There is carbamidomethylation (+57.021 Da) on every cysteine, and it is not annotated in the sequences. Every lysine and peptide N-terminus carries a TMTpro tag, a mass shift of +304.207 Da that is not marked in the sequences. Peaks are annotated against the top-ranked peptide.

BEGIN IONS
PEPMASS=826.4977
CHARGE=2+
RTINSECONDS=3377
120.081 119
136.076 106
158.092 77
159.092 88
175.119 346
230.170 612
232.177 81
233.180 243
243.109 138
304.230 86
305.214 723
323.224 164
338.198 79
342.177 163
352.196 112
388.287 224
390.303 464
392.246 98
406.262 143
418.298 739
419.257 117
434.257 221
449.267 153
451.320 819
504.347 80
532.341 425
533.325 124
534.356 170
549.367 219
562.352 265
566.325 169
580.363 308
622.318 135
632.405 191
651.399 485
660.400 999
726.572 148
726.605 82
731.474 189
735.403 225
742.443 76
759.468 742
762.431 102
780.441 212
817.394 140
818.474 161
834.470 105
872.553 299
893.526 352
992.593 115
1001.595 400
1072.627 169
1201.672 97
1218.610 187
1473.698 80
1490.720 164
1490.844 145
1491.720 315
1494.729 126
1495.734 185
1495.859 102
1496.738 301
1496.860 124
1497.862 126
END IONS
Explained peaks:
451.320,y1 +K
580.363,y2 +E
651.399,y3 +A
780.441,y4 +E
893.526,y5 +L
992.593,y6 +V
418.298,b1 +L
532.341,b2 +N
660.400,b3 +Q
759.468,b4 +V
872.553,b5 +L
1001.595,b6 +E
1072.627,b7 +A
1201.672,b8 +E
562.352,y2-H2O
762.431,y4-H2O
742.443,b4-NH3
390.303,a1
504.347,a2
632.405,a3
731.474,a4
243.109,internal NQ
342.177,internal NQV
305.214,tag ion
Call: LNQVLEAEK
Confidence: 99%
Not ruled out: none close
Modifications: only the fixed ones
Calculated monoisotopic mass: 1650.9802 Da
Mass error: +0.4 ppm
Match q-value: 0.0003
Source protein: Pleckstrin homology domain-containing family D member 1 (Plekhd1, B1WBU8)
Taxon: Rattus norvegicus

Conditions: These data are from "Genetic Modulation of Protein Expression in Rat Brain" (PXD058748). Sample organism: Rattus norvegicus. The sample: material: whole brain. The enzyme used for digestion was trypsin. MS2 spectra: HCD, acquired on Orbitrap Fusion.